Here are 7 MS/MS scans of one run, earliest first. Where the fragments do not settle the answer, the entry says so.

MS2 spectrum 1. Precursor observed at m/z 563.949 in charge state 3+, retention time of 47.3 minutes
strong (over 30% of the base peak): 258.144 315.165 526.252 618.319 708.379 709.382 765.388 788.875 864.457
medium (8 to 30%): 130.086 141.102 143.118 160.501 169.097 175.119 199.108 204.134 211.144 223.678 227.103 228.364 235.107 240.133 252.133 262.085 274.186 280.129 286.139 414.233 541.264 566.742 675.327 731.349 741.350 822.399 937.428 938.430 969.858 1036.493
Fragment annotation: 675.327: y5; 822.399: y6 +F; 937.428: y7 +D; 1036.493: y8 +V; 788.875: y13++; 211.144: b2 +IP; 526.252: b5 +EGE; 130.086: y1-NH3; 258.144: y2-NH3; 731.349: y12-H2O++; 315.165: internal GEK; 414.233: internal GEKV; 541.264: internal PEGEK; 938.430: y7 isotope
Likeliest peptide: IPEGEKVDFD[Carbamidomethyl]DIQK (prob. 0.25); alternatively IPEGEKVDFDD[Carbamidomethyl]IQK (prob. 0.25); alternatively IPEGEKVDFDDIQK[Carbamidomethyl] (prob. 0.15); alternatively IPEGEKVD[Carbamidomethyl]FDDIQK (prob. 0.10)
Precursor neutral mass: 1688.825 Da

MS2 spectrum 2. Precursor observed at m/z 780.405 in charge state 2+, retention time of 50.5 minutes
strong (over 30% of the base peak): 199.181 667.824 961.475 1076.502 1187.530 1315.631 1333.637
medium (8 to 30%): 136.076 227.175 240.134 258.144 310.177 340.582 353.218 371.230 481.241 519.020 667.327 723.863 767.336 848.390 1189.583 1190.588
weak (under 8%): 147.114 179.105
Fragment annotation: 147.114: y1 +K; 310.177: y2 +Y; 848.390: y6; 961.475: y7 +I; 481.241: y7++; 1076.502: y8 +D; 1189.583: y9 +I; 1333.637: y11 +GS; 667.327: y11++; 723.863: y12++ +L; 227.175: b2 +LL; 371.230: b4 +GS; 1315.631: y11-H2O; 353.218: b4-H2O; 199.181: a2; 240.134: internal LGS-H2O; 258.144: internal LGS; 136.076: imm(Y); 1190.588: y9 isotope
Likeliest peptide: LLGSIDIDH[Carbamidomethyl]TQYK (prob. 0.65); alternatively LLGSIDID[Carbamidomethyl]HTQYK (prob. 0.10)
Precursor neutral mass: 1558.795 Da

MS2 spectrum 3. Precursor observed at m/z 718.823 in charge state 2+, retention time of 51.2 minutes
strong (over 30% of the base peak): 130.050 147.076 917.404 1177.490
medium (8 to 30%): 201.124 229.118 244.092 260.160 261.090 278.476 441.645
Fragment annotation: 147.076: y1 +Q; 260.160: y2 +I; 917.404: b8; 1177.490: b10 +ME; 130.050: y1-NH3; 201.124: internal DL-CO; 229.118: internal DL; 244.092: internal NE; 261.090: internal ME
Likeliest peptide: KMEGDLNEMEIQ (prob. 0.80)
Precursor neutral mass: 1435.631 Da

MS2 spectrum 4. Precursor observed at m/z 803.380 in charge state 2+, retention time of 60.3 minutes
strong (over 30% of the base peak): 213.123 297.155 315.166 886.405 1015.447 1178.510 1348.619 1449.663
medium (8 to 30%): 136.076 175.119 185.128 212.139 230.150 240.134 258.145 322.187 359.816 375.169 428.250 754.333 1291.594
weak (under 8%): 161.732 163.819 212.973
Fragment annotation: 175.119: y1 +R; 322.187: y2 +F; 886.405: y7; 1015.447: y8 +E; 1178.510: y9 +Y; 1291.594: y10 +L; 1348.619: y11 +G; 1449.663: y12 +T; 258.145: b2 +[Carbamidomethyl]-VT; 315.166: b3 +G; 428.250: b4 +L; 240.134: b2-H2O; 297.155: b3-H2O; 230.150: a2; 136.076: imm(Y)
Likeliest peptide: [Carbamidomethyl]-VTGLYEGNTYEFR (prob. 0.85)
Protein's organism: Mus musculus; Precursor neutral mass: 1604.745 Da; Stretches of unproven order: G7-E11

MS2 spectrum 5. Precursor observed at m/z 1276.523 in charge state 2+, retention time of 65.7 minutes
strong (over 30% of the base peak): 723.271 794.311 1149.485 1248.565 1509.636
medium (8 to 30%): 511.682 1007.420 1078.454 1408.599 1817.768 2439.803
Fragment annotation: 723.271: y6; 794.311: y7 +A; 1007.420: y9 +NV; 1078.454: y10 +A; 1149.485: y11 +A; 1248.565: y12 +V; 1408.599: y13 +C[Carbamidomethyl]; 1509.636: y14 +T
Likeliest peptide: SLDSSDMGSYTC[Carbamidomethyl]VAANVAGSDEC[Carbamidomethyl]R (prob. 0.90)
Protein's organism: Mus musculus; Precursor neutral mass: 2551.031 Da; Cleavage: one end was not made by the enzyme; Stretches of unproven order: S1-Y10, N16-V17, G19-R24

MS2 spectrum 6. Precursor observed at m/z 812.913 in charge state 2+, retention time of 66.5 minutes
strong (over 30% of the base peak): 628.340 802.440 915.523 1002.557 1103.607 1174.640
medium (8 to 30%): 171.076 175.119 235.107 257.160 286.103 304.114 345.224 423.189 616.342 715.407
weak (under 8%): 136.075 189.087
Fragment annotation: 175.119: y1 +R; 345.224: y3 +AV; 616.342: y5 +K[Formyl]D; 715.407: y6 +V; 802.440: y7 +S; 915.523: y8 +L; 1002.557: y9 +S; 1103.607: y10 +T; 1174.640: y11 +A; 189.087: b2 +ST; 304.114: b3 +D; 257.160: y2-NH3; 171.076: b2-H2O; 286.103: b3-H2O
Likeliest peptide: STDFATSLSVK[Formyl]DAVR (prob. 0.90)
Protein's organism: Mus musculus; Precursor neutral mass: 1623.811 Da; Stretches of unproven order: S1-T2, K11-D12, A13-V14

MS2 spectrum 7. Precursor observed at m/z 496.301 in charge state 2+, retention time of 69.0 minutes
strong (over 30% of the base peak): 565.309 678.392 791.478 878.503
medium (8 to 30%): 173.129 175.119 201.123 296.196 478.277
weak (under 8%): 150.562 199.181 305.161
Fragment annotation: 175.119: y1 +R; 478.277: y3 +K[Formyl]F; 565.309: y4 +S; 678.392: y5 +L; 791.478: y6 +L; 878.503: y7 +S; 201.123: b2 +LS; 305.161: y2-NH3; 296.196: b3-H2O; 173.129: a2
Likeliest peptide: LSLLSK[Formyl]FR (prob. 0.90)
Precursor neutral mass: 990.587 Da; Stretches of unproven order: K6-F7

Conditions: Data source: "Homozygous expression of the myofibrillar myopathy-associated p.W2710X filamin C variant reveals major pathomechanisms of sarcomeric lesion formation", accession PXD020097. This sample is of Mus musculus origin. Laser microdissection of type I and II soleus fiber sarcoplasm; formic acid lysis, reduction/alkylation, tryptic digestion; ~200 ng peptides on UltiMate 3000 nano LC coupled to Q Exactive, label-free DDA; Mascot search, spectral counting. Experimental condition: material: soleus muscle fiber sarcoplasm, laser-microdissected; extract: tryptic digest. Protease for the digest: trypsin. MS instrument: Q Exactive.